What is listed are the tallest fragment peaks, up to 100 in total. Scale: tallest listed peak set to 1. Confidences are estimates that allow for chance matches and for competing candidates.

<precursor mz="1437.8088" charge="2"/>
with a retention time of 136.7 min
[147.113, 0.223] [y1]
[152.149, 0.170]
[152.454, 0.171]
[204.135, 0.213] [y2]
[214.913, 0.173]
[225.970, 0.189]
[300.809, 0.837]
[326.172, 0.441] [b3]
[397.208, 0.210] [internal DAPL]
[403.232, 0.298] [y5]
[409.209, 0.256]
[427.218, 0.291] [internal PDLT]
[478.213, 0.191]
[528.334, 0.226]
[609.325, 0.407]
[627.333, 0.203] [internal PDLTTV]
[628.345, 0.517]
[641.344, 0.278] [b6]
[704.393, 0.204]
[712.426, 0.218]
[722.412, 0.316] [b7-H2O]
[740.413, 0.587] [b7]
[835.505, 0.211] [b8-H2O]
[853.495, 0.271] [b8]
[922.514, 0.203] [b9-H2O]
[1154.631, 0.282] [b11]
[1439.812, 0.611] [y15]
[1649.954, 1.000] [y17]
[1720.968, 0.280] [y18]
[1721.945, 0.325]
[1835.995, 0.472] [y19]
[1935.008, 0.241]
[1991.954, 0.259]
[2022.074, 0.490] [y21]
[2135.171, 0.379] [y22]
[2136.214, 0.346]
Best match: LPDLTTVISVDAPLPGTLLLDEVVAAGGK
Confidence: high, 90%
Modified residues: none
Chemical formula: C130H220N30O42
Error: +1.0 ppm
Share of listed intensity explained: 61%
Bonds covered: 11 of 28
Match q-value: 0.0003
Source protein: Medium-chain acyl-CoA ligase ACSF2, mitochondrial (Acsf2, Q499N5)
Taxon: Rattus norvegicus

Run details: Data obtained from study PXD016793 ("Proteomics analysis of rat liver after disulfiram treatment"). The origin of the sample is Rattus norvegicus. Cleavage enzyme: trypsin. Spectra were acquired by HCD fragmentation; the instrument was Q Exactive.